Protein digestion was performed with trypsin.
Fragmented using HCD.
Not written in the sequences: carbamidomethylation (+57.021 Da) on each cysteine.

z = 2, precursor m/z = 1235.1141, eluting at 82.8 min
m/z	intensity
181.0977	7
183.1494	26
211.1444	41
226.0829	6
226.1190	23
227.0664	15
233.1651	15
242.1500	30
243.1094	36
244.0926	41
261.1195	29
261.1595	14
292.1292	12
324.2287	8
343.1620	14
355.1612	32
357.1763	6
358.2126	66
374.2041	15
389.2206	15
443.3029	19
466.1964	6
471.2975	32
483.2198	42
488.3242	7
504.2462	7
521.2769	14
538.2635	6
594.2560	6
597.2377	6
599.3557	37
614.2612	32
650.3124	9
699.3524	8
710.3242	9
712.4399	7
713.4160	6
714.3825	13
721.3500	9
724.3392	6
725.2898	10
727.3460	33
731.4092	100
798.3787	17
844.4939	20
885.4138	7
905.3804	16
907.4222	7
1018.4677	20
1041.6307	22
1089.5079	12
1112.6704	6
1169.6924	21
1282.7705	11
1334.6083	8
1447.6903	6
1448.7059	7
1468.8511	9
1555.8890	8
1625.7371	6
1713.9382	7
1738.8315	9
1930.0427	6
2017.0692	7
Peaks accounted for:
243.1094 y2-H2O
244.0926 y2-NH3
261.1195 y2
292.1292 b2
324.2287 int(LPL)
355.1612 int(PQE)
357.1763 y3-NH3
358.2126 int(PLF)
374.2041 y3
389.2206 int(FLQ)
471.2975 int(LPLF)
483.2198 int(QPQE)
504.2462 y4-NH3
521.2769 y4
599.3557 int(PLFLQ)
614.2612 int(PQEQM)
714.3825 y6-NH3
727.3460 int(PQEQMI)
731.4092 y6
844.4939 y7
905.3804 b7
1018.4677 b8
1089.5079 b9
1625.7371 b14
Leading candidate: YQPQEQMIASSYAQLPLFLQN
Match probability: 90%
Alternatives: none
Mods: none | Molecular formula: C112H169N27O34S | Calculated mass: 2468.2046 Da | Precursor mass error: +3.7 ppm | Bond coverage: 9 of 20 | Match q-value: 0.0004 | Peptide ends: one end was not made by the enzyme | Order taken from the database: Y1-Q2, P3-M7, S10-Q14, P16-L17, Q20-N21